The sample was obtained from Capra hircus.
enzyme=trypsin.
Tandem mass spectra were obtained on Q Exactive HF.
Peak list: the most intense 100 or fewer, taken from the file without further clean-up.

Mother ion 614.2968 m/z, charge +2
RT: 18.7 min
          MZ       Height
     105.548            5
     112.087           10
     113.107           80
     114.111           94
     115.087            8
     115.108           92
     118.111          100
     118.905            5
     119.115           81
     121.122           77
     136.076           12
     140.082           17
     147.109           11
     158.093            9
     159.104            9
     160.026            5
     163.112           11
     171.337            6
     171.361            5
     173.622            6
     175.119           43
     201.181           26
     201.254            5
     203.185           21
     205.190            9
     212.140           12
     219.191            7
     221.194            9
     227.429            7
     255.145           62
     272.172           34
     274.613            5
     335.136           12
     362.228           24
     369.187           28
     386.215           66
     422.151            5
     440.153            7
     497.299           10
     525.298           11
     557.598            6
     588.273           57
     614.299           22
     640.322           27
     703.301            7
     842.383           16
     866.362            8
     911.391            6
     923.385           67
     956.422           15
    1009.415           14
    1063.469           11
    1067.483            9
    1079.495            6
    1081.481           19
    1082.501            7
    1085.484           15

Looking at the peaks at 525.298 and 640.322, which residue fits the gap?
Spacing 115.024 -> aspartate (D), residue mass 115.027.

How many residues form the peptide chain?
A total of 8 residues.

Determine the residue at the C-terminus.
That is arginine (R).

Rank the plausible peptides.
{"(itraq8)-GYDSDNPR": 0.99}

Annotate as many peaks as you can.
112.087 (imm. R-NH3), 113.107 (reporter ion), 114.111 (reporter ion), 115.108 (reporter ion), 118.111 (reporter ion), 119.115 (reporter ion), 121.122 (reporter ion), 136.076 (imm. Y), 158.093 (y(1)-NH3), 175.119 (y(1)), 255.145 (y(2)-NH3), 272.172 (y(2)), 369.187 (y(3)-NH3), 386.215 (y(3)), 497.299 (a(2)), 525.298 (b(2)), 588.273 (y(5)), 614.299 (precursor 2+), 640.322 (b(3)), 703.301 (y(6)), 842.383 (b(5)), 866.362 (y(7)), 956.422 (b(6))

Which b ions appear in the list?
b2, b3, b5 and b6.

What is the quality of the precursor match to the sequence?
From the calculated m/z, 614.2990, an error of -3.6 ppm follows.

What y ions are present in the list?
y1, y2, y3, y5, y6 and y7.